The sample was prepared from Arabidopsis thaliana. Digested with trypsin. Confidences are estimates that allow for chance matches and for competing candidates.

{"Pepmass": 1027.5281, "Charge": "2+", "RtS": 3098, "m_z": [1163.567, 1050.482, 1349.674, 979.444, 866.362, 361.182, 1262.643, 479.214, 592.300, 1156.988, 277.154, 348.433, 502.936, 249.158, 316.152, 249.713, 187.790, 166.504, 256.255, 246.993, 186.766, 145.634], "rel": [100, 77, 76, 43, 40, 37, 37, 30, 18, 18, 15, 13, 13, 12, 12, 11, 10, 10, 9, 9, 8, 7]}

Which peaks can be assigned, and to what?
y_11	1163.567
y_10	1050.482
y_13	1349.674
y_9	979.444
y_8	866.362
y_3	361.182
y_12	1262.643
b_4	479.214
b_5	592.300
b_2	277.154
a_2	249.158
int LSD	316.152

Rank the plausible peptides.
YLSDILSVLALTMSADGER, 99%

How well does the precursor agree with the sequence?
The error is +0.7 ppm relative to the theoretical m/z of 1027.5274.

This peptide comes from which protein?
26S proteasome non-ATPase regulatory subunit 2 homolog A (RPN1A, Q9SIV2), residues 115 to 133.

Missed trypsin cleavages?
Missed sites: 0.